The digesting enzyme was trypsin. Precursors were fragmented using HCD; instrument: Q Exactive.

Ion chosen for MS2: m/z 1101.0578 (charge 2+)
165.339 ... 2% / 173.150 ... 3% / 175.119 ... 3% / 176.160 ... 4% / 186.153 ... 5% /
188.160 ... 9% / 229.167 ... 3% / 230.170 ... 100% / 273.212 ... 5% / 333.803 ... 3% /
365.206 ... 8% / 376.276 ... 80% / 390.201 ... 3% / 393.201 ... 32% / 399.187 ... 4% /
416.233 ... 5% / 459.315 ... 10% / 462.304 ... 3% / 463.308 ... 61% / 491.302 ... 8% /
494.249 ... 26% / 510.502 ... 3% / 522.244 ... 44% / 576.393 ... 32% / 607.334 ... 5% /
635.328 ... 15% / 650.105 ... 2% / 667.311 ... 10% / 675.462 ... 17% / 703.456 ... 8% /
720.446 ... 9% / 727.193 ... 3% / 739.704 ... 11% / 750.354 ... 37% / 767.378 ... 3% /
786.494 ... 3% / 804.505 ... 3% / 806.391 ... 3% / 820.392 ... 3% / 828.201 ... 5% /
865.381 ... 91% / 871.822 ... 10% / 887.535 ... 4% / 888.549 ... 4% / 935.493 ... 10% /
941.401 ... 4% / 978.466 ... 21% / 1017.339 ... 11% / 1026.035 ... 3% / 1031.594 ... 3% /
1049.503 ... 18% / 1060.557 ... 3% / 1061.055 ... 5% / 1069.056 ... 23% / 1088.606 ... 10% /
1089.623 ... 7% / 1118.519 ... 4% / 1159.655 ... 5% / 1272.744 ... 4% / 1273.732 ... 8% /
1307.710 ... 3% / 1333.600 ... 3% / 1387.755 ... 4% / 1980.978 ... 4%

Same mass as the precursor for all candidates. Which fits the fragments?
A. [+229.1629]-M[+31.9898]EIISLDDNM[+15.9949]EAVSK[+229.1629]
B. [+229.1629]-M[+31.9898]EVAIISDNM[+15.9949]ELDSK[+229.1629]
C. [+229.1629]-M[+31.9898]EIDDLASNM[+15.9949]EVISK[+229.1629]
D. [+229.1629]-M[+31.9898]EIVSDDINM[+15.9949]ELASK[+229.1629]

Final answer: C, [+229.1629]-M[+31.9898]EIDDLASNM[+15.9949]EVISK[+229.1629]. Per candidate, the matched b and y ions number 5 for A, 4 for B, 12 for C and 5 for D.

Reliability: good, 90%
Fragment annotation: 230.170 [tag ion], 365.206 [a1], 376.276 [y1], 393.201 [b1], 463.308 [y2], 494.249 [a2], 522.244 [b2], 576.393 [y3], 607.334 [a3], 635.328 [b3], 675.462 [y4], 750.354 [b4], 786.494 [y5-18], 804.505 [y5], 865.381 [b5], 887.535 [y6-64], 978.466 [b6], 1049.503 [b7], 1069.056 [prec-64^2+], 1118.519 [b8-18], 1159.655 [y9-64], 1272.744 [y10-64]